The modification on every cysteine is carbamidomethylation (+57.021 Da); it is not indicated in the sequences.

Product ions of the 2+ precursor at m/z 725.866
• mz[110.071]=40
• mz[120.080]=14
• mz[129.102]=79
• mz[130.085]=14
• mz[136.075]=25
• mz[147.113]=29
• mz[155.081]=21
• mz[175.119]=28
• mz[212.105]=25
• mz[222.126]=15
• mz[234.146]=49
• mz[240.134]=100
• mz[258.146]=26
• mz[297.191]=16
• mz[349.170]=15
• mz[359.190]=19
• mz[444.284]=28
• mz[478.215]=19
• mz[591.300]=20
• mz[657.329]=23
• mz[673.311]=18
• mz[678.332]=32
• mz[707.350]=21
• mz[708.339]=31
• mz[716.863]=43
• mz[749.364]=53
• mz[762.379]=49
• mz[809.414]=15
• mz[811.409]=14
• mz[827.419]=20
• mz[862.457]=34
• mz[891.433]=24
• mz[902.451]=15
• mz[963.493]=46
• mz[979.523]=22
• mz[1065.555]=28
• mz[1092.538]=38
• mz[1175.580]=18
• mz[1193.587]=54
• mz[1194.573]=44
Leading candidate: EKTETLASLEDSK
Match probability: 99%
Chemical formula: C60H103N15O26; Calculated monoisotopic mass: 1449.7199 Da; Cleavages seen: 11 of 12; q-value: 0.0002; Source protein: CAP-Gly domain containing linker protein 1 (CLIP1, A0A3Q1MMB2); Protein positions: 1846-1858; Organism: Bos taurus; Residues whose order the peaks leave open: E1-K2
Labelled peaks: {"y_1+": 147.113, "y_2+": 234.146, "y_3+": 349.170, "y_4+": 478.215, "y_5+": 591.300, "y_6+": 678.332, "y_7+": 749.364, "y_8+": 862.457, "y_9+": 963.493, "y_10+": 1092.538, "y_11+": 1193.587, "b_2+": 258.146, "b_3+": 359.190, "y_1-H2O+": 129.102, "y_1-NH3+": 130.085, "y_11-H2O+": 1175.580, "b_2-H2O+": 240.134, "precursor-H2O++": 716.863}

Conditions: The sample material stems from Bos taurus. Sample details: strain: Holstein; material: rumen epithelium. The proteins were cleaved with trypsin. The instrument in this experiment was Q Exactive HF; ions were fragmented by HCD.